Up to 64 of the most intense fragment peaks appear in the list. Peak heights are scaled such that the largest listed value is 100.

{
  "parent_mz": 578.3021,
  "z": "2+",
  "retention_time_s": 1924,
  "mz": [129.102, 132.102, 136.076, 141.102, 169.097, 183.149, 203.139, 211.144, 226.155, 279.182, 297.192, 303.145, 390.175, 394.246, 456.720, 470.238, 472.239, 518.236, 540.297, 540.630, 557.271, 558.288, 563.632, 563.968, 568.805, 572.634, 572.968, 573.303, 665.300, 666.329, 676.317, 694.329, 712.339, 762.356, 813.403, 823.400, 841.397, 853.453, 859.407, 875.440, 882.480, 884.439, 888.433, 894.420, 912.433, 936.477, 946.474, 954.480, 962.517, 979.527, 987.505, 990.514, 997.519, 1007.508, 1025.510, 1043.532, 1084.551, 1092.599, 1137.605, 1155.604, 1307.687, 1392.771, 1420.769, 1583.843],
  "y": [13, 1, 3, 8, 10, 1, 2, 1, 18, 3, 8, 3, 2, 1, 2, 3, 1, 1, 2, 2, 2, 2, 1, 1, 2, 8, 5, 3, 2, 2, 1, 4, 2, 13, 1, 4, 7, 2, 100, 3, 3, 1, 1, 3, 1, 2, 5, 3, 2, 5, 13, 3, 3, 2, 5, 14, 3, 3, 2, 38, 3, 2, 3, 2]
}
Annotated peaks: a2 = 141.102 | b2 = 169.097 | int PK = 226.155 | b3-H2O = 279.182 | b3 = 297.192 | y2 = 303.145 | y3 = 390.175 | b4 = 394.246 | int PPFQ = 470.238 | y4 = 518.236 | int PPFQS = 557.271 | y5 = 665.300 | int PPFQSH = 694.329 | y6 = 762.356 | y7-H2O = 841.397 | b8 = 853.453 | y7 = 859.407 | a9 = 962.517 | y8 = 987.505 | b9 = 990.514 | y9 = 1084.551
Best match: APKPPFQSHF
Confidence in the match: 99%
Mods: none
Elemental formula: C56H78N14O13
Calculated mass: 1154.5873 Da
Bonds covered: 9 of 9
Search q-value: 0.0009
Protein's organism: Homo sapiens
Precursor neutral mass: 1154.590 Da
Order not fixed by the main ion series: none
Probably mixed in: LPAGPRGM(ox)GTAL (2+, m/z 578.81): y1 = 132.102 | y2 = 203.139 | b2 = 211.144 | y9 = 875.440 | y10 = 946.474 | b10 = 954.480 | y11 = 1043.532

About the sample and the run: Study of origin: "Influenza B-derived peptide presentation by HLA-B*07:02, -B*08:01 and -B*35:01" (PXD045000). This one is from Homo sapiens. Recorded for this sample: strain: C1R.B*07:02; material: B-lymphoblastoid cells; genotype: transfected with HLA-B*07:02; treatment: uninfected; extract: HLA class I peptides immunopurified with W6/32 antibody; fraction: pool 6. A protease was not used on the sample before the peptides were measured. Instrument | Q Exactive.